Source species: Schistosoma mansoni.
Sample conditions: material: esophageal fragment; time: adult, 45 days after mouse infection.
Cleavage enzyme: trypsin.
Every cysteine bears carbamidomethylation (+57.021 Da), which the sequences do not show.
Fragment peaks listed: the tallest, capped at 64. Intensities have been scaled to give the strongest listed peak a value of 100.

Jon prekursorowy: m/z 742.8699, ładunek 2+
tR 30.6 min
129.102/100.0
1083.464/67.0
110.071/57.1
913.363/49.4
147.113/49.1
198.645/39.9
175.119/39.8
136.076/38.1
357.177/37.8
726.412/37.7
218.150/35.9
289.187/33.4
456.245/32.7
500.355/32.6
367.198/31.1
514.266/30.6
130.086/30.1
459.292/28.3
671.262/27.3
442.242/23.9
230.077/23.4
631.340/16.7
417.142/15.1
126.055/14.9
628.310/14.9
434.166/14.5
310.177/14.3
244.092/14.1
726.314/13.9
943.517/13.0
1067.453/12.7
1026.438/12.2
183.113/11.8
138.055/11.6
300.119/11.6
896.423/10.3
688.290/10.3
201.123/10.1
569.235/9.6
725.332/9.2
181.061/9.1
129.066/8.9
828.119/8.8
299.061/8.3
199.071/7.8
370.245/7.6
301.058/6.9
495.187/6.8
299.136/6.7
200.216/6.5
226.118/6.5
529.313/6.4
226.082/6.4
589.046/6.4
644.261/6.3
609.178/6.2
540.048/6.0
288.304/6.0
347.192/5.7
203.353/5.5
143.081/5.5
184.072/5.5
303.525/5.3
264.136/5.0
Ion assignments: y1 (147.113); y2 (218.150); y3 (289.187); y5 (459.292); y9 (943.517); b6 (671.262); b8 (913.363); b9 (1026.438); b10 (1083.464); y1-H2O (129.102); y1-NH3 (130.086); y2-NH3 (201.123); b2-H2O (199.071); b3-H2O (300.119); imm H (110.071)
Peptide: (ac)-SSTSHEQNLGLAAK
Confidence in the match: confident, 99%
Close rivals: none in contention
PTMs: acetylation on the N-terminus | Chemical formula: C61H101N19O24 | Theoretical neutral mass: 1483.7267 Da | Precursor error: -1.0 ppm | Explained intensity: 43% | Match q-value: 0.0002 | Taxon: Schistosoma mansoni | Neutral mass: 1483.725 Da